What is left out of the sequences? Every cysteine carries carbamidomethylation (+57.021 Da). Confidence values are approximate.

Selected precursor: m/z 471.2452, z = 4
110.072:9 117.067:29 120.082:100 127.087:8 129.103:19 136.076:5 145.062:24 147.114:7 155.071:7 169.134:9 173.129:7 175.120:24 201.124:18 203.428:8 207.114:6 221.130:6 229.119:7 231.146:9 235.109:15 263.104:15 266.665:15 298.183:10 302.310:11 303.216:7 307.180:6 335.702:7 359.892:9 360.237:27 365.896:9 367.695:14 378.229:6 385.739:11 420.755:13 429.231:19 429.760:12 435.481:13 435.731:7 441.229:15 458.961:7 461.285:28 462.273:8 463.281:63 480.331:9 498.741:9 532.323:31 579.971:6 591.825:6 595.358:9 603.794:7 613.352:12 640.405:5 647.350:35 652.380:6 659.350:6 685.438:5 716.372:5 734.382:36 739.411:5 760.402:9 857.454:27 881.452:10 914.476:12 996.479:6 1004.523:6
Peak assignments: a2 = 117.067, imm F = 120.082, b2 = 145.062, y1 = 175.120, internal FS-CO = 207.114, y4(2+) = 231.146, internal FS = 235.109, internal FD = 263.104, y5(2+) = 266.665, y2 = 303.216, y3 = 360.237, y7(2+) = 367.695, y8(2+) = 441.229, y4 = 461.285, y9(2+) = 498.741, y5 = 532.323, y15(3+) = 579.971, internal PVRLE = 595.358, y6 = 647.350, y7-H2O = 716.372, y7 = 734.382, b7 = 739.411, y8 = 881.452, y9 = 996.479
Peptide call: SGPVRLEFDFSDATGKR, probability 99%
Elemental formula: C82H128N24O27
Error: +7.2 ppm
Bond coverage: 11 of 16
Observed mass: 1880.952 Da
Order taken from the database: S1-G2, P3-E7

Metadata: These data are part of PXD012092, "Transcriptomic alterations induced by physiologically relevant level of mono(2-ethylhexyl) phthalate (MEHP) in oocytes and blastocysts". The sample comes from Bos taurus. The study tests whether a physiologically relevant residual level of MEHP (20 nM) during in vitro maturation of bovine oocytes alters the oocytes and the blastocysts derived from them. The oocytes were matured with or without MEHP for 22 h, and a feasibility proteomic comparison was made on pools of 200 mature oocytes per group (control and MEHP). Sample conditions: material: in vitro matured oocytes (pool of 200). The peptides come from proteins digested with trypsin. Data were collected on Q Exactive.